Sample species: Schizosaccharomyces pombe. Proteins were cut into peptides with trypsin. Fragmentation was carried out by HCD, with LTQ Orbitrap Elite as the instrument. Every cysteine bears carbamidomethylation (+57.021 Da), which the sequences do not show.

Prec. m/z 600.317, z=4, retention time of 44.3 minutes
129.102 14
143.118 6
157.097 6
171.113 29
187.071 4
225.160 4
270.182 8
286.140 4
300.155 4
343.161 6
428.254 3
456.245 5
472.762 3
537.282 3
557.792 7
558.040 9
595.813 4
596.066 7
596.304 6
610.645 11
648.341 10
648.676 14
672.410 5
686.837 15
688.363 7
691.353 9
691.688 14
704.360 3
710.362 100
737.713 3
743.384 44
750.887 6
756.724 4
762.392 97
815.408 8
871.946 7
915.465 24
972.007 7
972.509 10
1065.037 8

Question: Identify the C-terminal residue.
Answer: K, that is, lysine.

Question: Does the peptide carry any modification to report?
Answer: No, there is none to report.

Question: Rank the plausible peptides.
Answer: LGVGEISLEKPSDEQKQEVANK
ID confidence: very strong, 99%
Competing matches: none in contention

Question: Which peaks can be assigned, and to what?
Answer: [(129.10, "y1-18"), (143.12, "a2"), (157.10, "internal GV"), (171.11, "b2"), (187.07, "internal GE"), (270.18, "b3"), (286.14, "internal VGE"), (300.16, "internal GEI"), (343.16, "internal GVGE"), (428.25, "a5"), (456.25, "b5"), (472.76, "y8^2"), (537.28, "y9^2"), (557.79, "y20^4"), (558.04, "y20^4 13C"), (595.81, "parent-18^4"), (596.07, "parent-17^4"), (610.65, "y16^3"), (648.34, "y17^3"), (648.68, "y17^3 13C"), (686.84, "y12^2"), (688.36, "y6"), (691.35, "y18^3"), (691.69, "y18^3 13C"), (710.36, "y19^3"), (743.38, "y20^3"), (750.89, "y13^2"), (762.39, "y21^3"), (815.41, "y14^2"), (871.95, "y15^2"), (915.47, "y16^2"), (972.01, "y17^2"), (972.51, "y17^2 13C"), (1065.04, "y19^2")]